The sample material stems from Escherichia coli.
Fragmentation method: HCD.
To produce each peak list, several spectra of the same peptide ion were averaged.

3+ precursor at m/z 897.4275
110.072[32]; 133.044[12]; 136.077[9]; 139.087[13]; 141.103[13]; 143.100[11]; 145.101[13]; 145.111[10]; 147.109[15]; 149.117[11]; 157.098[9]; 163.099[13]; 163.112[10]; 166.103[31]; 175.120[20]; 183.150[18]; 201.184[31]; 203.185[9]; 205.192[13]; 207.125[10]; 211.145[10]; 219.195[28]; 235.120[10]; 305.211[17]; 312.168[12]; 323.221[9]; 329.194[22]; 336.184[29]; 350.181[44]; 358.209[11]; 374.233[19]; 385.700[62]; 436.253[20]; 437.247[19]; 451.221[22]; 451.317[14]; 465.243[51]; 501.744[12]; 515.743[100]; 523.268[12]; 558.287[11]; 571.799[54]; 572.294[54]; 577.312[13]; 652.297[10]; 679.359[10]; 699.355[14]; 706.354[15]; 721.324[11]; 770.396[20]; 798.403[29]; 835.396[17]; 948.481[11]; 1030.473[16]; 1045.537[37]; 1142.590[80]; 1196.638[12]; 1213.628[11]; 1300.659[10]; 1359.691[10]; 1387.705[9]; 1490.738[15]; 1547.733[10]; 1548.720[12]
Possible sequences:
1. [iTRAQ8plex]-C[Carbamidomethyl]PHAMEIC[Carbamidomethyl]SSAPPLEEFTPGR, probability 99%
Calculated monoisotopic mass: 2689.2605 Da
Intensity explained: 66%
Cleavages seen: 17 of 20
Protein match: Oligopeptide transport ATP-binding protein OppD (oppD, P76027)
Residues: 305-325
Taxon: Escherichia coli
Residues the ladder does not order: P2-H3, F17-T18, P19-G20
Fragment annotation: y1 175.120, y3 329.194, y5 577.312, y6 706.354, y7 835.396, y8 948.481, y9 1045.537, y9++ 523.268, y10 1142.590, y10++ 571.799, y11 1213.628, y12 1300.659, y13 1387.705, y14 1547.733, b1 465.243, b3 699.355, b3++ 350.181, b4 770.396, b4++ 385.700, b5++ 451.221, b6 1030.473, b6++ 515.743, b7++ 572.294, b8++ 652.297, b11 1548.720, y3-NH3 312.168, a1 437.247, int PL-CO 183.150, int PH-CO 207.125, int PL 211.145, int PH 235.120, immonium H 110.072, immonium C(cam) 133.044, tag ion 305.211